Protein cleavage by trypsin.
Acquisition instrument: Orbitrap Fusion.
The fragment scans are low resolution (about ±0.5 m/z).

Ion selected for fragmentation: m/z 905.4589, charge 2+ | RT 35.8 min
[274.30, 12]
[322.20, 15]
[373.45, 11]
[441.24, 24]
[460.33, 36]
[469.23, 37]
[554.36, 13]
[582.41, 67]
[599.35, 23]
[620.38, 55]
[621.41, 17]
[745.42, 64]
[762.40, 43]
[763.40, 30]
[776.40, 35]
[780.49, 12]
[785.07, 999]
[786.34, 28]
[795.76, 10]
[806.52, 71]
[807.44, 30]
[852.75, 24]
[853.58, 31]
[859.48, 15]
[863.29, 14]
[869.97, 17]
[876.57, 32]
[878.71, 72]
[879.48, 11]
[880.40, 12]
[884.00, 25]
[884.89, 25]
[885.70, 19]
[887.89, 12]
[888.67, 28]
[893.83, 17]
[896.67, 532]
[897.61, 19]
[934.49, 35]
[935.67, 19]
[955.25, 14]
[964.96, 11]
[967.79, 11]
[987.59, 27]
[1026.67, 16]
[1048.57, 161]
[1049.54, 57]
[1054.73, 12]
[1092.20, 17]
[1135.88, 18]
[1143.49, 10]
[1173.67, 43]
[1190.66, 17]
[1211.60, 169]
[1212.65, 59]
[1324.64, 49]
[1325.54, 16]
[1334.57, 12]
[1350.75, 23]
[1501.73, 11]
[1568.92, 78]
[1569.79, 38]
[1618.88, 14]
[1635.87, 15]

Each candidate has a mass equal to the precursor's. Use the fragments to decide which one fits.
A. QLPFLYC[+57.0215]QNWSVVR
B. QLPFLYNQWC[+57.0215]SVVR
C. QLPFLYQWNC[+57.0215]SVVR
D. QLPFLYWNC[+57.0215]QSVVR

Result: B, QLPFLYNQWC[+57.0215]SVVR.

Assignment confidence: confident, 99%
Fragment assignments:
460.33  y4
469.23  b4-NH3
582.41  b5-NH3
599.35  b5
620.38  y5
621.41  y5+i
745.42  b6-NH3
762.40  b6
785.07  y12^2
806.52  y6
807.44  y6+i
876.57  b7
896.67  p-H2O^2
934.49  y7
935.67  y7+i
987.59  b8-NH3
1048.57  y8
1049.54  y8+i
1173.67  b9-NH3
1190.66  b9
1211.60  y9
1212.65  y9+i
1324.64  y10
1325.54  y10+i
1350.75  b10
1568.92  y12
1569.79  y12+i
1635.87  b13